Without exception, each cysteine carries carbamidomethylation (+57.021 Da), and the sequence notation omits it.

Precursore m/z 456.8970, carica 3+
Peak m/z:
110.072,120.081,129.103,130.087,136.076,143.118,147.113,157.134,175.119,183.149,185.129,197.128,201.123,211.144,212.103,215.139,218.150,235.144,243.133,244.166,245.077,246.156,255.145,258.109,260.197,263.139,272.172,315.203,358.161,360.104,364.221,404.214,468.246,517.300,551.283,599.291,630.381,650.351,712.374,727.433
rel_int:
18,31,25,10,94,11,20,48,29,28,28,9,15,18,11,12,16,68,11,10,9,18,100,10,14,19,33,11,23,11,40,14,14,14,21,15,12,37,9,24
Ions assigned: 110.072: immonium H | 157.134: a2 | 175.119: y1 | 185.129: b2 | 246.156: y2 | 599.291: y5 | 712.374: y6
Interpretation: LADEDLLTHDAR 0.80

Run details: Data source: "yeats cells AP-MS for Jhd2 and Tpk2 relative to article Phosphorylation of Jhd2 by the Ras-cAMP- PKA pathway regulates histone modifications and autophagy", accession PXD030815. This one is from Saccharomyces cerevisiae. The sample: material: affinity-purified protein complexes from cell lysate; medium: YPD rich medium; time: grown to OD600 1.0; extract: anti-FLAG or IgG bead affinity purification, on-bead trypsin digest. Cleavage enzyme: trypsin. Acquisition details: instrument Q Exactive HF, fragmentation HCD.